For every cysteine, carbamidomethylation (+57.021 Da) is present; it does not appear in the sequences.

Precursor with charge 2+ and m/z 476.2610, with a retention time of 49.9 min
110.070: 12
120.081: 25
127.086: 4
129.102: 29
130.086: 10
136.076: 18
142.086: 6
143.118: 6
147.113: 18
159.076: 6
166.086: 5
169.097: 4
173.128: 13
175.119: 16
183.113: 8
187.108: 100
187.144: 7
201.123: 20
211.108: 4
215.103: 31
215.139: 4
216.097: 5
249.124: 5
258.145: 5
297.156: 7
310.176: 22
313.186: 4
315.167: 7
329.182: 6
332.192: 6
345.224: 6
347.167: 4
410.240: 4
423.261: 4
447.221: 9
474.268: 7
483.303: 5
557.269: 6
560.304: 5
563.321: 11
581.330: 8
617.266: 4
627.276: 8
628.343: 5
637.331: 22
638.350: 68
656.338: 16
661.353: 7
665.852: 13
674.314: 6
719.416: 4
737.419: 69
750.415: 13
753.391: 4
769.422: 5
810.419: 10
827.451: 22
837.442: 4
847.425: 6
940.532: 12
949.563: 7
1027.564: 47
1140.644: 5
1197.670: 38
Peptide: DVVGGTLYK, almost certain, 99%
Modifications: none | Calculated mass: 950.5073 Da | Bonds covered: 6 of 8 | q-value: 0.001 | Order taken from the database: D1-V2, G5-T6
What each peak is:
ion	m/z
y1-H2O	129.102
y1-NH3	130.086
imm. Y	136.076
y1	147.113
int. GT	159.076
a2	187.108
int. TL-CO	187.144
b2	215.103
int. TL	215.139
int. GGT	216.097
y2	310.176
int. VVGG	313.186
int. VGGT	315.167
int. GGTL	329.182
y3	423.261
y5-H2O	563.321
y5	581.330
y6	638.350
y7-H2O	719.416
y7	737.419

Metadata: Digest: trypsin. Spectrometer: Orbitrap Exploris 480.